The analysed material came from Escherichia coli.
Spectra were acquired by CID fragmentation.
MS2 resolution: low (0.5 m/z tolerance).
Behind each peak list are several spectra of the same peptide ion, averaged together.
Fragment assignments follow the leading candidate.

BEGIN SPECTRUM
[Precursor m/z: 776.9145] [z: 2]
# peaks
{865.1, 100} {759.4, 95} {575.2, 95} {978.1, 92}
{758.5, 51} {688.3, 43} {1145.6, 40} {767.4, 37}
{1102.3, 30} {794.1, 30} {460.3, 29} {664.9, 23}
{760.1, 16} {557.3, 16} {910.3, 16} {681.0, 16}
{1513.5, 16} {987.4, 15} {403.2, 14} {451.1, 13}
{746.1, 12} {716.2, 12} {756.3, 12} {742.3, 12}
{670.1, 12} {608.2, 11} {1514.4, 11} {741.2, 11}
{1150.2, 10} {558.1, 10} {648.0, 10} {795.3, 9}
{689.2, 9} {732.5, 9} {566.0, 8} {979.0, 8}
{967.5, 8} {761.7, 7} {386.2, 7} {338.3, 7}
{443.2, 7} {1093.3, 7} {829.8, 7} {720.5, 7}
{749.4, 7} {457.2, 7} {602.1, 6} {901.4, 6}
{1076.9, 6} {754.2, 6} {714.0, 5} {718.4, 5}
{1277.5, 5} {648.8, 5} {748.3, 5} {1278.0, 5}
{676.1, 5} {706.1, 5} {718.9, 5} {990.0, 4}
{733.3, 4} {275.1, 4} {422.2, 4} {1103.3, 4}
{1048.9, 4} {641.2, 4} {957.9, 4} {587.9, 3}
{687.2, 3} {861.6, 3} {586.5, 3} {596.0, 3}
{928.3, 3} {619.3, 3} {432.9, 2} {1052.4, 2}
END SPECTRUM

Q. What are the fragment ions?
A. y2 +QK 275.1, y3 +Q 403.2, y4 +G 460.3, y5 +D 575.2, y6 +L 688.3, y7 +A 759.4, y9 +DI 987.4, y10 +D 1102.3, y11²⁺ +L 608.2, y12²⁺ +L 664.9, b4 451.1, b5 +D 566.0, b6 +D 681.0, b7 +I 794.1, b8 +A 865.1, b10 +LD 1093.3, y3-NH3 386.2, y4-NH3 443.2, y6-H2O 670.1, y7-H2O 741.2, y7-NH3 742.3, y6 M+1 689.2, y10 M+1 1103.3

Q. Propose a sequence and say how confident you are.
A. Q(-17.03)ILLDDIALDGQQK (99%)